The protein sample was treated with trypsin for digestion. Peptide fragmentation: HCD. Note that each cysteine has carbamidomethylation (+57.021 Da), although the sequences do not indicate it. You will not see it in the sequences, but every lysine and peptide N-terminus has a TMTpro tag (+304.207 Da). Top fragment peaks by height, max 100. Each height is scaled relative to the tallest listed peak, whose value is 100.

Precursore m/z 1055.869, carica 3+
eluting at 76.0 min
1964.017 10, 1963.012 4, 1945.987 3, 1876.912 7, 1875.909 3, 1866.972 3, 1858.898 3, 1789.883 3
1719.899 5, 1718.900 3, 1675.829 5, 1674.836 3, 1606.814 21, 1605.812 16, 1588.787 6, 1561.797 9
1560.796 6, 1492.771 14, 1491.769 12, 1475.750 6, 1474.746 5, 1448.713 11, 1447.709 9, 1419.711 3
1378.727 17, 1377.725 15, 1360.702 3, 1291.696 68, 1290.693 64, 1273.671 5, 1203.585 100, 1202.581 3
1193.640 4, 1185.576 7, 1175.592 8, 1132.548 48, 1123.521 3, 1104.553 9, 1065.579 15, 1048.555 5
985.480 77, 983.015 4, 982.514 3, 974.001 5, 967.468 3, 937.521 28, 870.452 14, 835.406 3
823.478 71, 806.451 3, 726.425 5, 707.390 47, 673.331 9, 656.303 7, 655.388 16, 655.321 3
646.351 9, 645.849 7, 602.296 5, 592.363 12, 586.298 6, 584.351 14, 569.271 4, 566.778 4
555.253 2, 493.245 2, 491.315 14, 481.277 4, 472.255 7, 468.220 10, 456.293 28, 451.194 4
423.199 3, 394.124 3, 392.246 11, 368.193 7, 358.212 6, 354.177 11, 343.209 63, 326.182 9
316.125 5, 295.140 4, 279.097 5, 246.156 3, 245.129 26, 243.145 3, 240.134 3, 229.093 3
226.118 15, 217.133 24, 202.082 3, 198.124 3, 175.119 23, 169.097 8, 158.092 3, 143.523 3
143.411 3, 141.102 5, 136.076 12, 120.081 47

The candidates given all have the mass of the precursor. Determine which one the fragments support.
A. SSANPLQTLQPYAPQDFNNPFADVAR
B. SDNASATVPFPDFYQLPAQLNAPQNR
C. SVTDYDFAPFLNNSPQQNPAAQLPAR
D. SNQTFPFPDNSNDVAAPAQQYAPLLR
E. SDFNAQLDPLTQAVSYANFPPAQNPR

C (SVTDYDFAPFLNNSPQQNPAAQLPAR). In terms of matched b and y ions, the counts are 3 for A, 2 for B, 30 for C, 2 for D and 3 for E.

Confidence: 99%
Marked peaks: y1 at 175.119, y2 at 246.156, y3 at 343.209, y4 at 456.293, y5 at 584.351, y6 at 655.388, y7 at 726.425, y8 at 823.478, y9 at 937.521, y10 at 1065.579, y11 at 1193.640, y12 at 1290.693, y12^2 at 645.849, y13 at 1377.725, y14 at 1491.769, y15 at 1605.812, y16 at 1718.900, y18 at 1963.012, b1 at 392.246, b2 at 491.315, b3 at 592.363, b4 at 707.390, b5 at 870.452, b6 at 985.480, b7 at 1132.548, b8 at 1203.585, b10 at 1447.709, b11 at 1560.796, b12 at 1674.836, b14 at 1875.909, y1-NH3 at 158.092, y3-NH3 at 326.182, y8-NH3 at 806.451, y10-NH3 at 1048.555, y12-NH3 at 1273.671, y13-NH3 at 1360.702, y14-NH3 at 1474.746, y15-NH3 at 1588.787, y18-NH3 at 1945.987, b6-H2O at 967.468, b8-H2O at 1185.576, b14-NH3 at 1858.898, a7 at 1104.553, a8 at 1175.592, a10 at 1419.711, int AP-CO at 141.102, int AP at 169.097, int PQ-CO at 198.124, int NS at 202.082, int PF-CO at 217.133, int PQ at 226.118, int NN at 229.093, int PAA at 240.134, int PF at 245.129, int DY at 279.097, int NNS at 316.125, int PQQ at 354.177, int PFL at 358.212, int PAAQ at 368.193, int DYD at 394.124, int PQQN at 468.220, int PFLN at 472.255, int PAAQL at 481.277, int PFLNN at 586.298, int PFLNNS at 673.331, immonium F at 120.081, immonium Y at 136.076, y12^2+i at 646.351, y12+i at 1291.696, y13+i at 1378.727, b10+i at 1448.713, y14-NH3+i at 1475.750, y14+i at 1492.771, b11+i at 1561.797, y15+i at 1606.814, b12+i at 1675.829, y16+i at 1719.899, b14+i at 1876.912